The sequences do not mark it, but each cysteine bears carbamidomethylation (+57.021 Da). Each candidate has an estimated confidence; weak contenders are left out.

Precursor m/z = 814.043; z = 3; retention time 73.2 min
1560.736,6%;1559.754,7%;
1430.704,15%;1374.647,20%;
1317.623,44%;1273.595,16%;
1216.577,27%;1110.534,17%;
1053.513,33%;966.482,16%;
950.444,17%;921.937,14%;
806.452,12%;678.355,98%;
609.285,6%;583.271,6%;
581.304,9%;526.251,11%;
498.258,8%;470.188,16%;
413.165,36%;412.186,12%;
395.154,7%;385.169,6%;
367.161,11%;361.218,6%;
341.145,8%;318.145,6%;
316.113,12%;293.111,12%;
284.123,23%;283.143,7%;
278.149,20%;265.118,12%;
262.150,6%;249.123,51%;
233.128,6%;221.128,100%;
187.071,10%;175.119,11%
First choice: TFYEPGEEITYSCKPGYVSRG
Confidence in the match: 85%
Next best: something unlisted (confidence 15%)
Chemical formula: C109H158N26O36S; Matched intensity: 43%; From protein: Beta-2-glycoprotein 1 (APOH, P02749); Protein positions: 39-59; Species: Homo sapiens
Interpreted peaks: 221.128 -> a(2), 249.123 -> b(2), 284.123 -> int. EPG, 316.113 -> int. GEE, 318.145 -> int. PGY, 412.186 -> b(3), 413.165 -> int. EPGE, 526.251 -> int. PGEEI, 581.304 -> y(5), 950.444 -> y(17)++, 1110.534 -> y(10), 1273.595 -> y(11), 1374.647 -> y(12)

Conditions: In terms of species, the sample is from Homo sapiens. Ions fragmented via HCD.